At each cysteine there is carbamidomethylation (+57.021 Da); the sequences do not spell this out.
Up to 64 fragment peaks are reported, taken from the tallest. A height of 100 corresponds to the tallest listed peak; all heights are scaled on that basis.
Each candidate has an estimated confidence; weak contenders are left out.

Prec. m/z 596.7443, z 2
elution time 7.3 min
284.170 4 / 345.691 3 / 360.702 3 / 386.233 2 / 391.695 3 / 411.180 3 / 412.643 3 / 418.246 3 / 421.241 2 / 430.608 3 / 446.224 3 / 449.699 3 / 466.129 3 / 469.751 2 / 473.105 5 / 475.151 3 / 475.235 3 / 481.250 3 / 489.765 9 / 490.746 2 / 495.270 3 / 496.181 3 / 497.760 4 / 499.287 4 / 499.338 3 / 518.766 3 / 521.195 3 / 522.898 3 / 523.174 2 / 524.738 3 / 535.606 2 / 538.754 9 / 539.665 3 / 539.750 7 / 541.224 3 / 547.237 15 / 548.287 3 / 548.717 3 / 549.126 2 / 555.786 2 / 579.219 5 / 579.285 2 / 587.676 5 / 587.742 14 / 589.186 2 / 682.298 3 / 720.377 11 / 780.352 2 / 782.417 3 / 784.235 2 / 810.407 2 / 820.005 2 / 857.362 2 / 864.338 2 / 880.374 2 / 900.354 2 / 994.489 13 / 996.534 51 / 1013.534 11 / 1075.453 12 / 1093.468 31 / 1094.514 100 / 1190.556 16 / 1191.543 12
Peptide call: Y(ph)GGDPQNPHK
Chance of being right: 90%
Modifications: phosphorylation on Y1
Calculated monoisotopic mass: 1191.4710 Da
Error: +2.6 ppm
Explained intensity: 9%
Bonds covered: 4 of 9
Organism: Homo sapiens
Peak labels:
284.170 4 y2 / 345.691 3 ? / 360.702 3 ? / 386.233 2 ? / 391.695 3 ? / 411.180 3 ? / 412.643 3 ? / 418.246 3 ? / 421.241 2 ? / 430.608 3 ? / 446.224 3 ? / 449.699 3 ? / 466.129 3 ? / 469.751 2 ? / 473.105 5 b4 / 475.151 3 ? / 475.235 3 y9²⁺ / 481.250 3 ? / 489.765 9 ? / 490.746 2 ? / 495.270 3 y4 / 496.181 3 ? / 497.760 4 ? / 499.287 4 ? / 499.338 3 ? / 518.766 3 ? / 521.195 3 ? / 522.898 3 ? / 523.174 2 ? / 524.738 3 ? / 535.606 2 ? / 538.754 9 ? / 539.665 3 ? / 539.750 7 ? / 541.224 3 ? / 547.237 15 ? / 548.287 3 ? / 548.717 3 ? / 549.126 2 ? / 555.786 2 ? / 579.219 5 ? / 579.285 2 ? / 587.676 5 ? / 587.742 14 p-H2O²⁺ / 589.186 2 ? / 682.298 3 ? / 720.377 11 y6 / 780.352 2 ? / 782.417 3 ? / 784.235 2 ? / 810.407 2 ? / 820.005 2 ? / 857.362 2 ? / 864.338 2 ? / 880.374 2 ? / 900.354 2 ? / 994.489 13 ? / 996.534 51 ? / 1013.534 11 ? / 1075.453 12 ? / 1093.468 31 ? / 1094.514 100 ? / 1190.556 16 ? / 1191.543 12 ?

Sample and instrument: Source organism: Homo sapiens. Proteolysis: trypsin.